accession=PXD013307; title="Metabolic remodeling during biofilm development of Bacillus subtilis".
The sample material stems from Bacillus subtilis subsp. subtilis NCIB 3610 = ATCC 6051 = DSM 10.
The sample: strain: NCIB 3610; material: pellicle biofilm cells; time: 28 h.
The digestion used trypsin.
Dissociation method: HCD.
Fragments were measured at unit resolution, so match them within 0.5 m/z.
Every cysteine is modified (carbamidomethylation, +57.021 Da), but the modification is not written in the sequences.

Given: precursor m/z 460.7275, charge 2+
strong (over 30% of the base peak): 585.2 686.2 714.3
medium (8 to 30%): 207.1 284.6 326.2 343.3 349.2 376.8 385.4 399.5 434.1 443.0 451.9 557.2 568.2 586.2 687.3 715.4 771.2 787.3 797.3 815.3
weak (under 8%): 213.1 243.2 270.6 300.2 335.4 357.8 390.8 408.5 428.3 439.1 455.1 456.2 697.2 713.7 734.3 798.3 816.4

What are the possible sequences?
WRLEETS 0.99

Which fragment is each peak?
y2 +TS: 207.1
y6: 734.3
b3 +WRL: 456.2
b4 +E: 585.2
b5 +E: 714.3
b6 +T: 815.3
b2-17: 326.2
b3-17: 439.1
b4-17: 568.2
b5-17: 697.2
b6-18: 797.3
a3: 428.3
a6: 787.3
parent-18(2+): 451.9
b4 isotope: 586.2
b5 isotope: 715.4
b6 isotope: 816.4